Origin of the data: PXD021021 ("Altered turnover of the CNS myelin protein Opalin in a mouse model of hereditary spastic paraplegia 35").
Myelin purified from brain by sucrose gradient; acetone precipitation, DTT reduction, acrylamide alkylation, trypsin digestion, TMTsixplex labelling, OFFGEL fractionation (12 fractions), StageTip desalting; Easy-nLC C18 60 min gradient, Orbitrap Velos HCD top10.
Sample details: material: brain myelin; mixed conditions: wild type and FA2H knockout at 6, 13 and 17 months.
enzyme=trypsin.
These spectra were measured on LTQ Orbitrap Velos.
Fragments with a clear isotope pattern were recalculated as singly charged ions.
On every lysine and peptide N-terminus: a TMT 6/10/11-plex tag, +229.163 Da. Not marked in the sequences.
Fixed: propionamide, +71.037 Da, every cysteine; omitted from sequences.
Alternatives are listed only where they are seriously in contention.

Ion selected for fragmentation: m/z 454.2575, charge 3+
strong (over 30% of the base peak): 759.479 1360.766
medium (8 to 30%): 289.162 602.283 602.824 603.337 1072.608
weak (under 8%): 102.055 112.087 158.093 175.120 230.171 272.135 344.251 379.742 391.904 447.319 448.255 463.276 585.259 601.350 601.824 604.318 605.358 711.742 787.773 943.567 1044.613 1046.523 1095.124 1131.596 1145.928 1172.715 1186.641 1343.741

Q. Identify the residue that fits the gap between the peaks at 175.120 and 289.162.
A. The interval measures 114.042 and matches asparagine (N), residue mass 114.043.

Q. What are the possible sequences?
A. GKDPSENR (95%)

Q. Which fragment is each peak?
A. {"y1": 175.120, "y2": 289.162, "b3": 759.479, "b5": 943.567, "b6": 1072.608, "b7": 1186.641, "y1-NH3": 158.093, "y2-NH3": 272.135, "y5-NH3": 585.259, "b5-H2O²⁺": 463.276, "a6": 1044.613, "parent-H2O³⁺": 448.255, "parent": 1360.766, "immonium E": 102.055, "immonium R-NH3": 112.087, "cleaved tag": 230.171}

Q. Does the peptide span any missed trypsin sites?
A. The peptide has 1, after K2.

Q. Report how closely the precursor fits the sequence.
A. theoretical_mz=454.2577; error=-0.4 ppm.

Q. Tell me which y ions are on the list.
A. y1 and y2.

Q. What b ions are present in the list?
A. b3, b5, b6 and b7.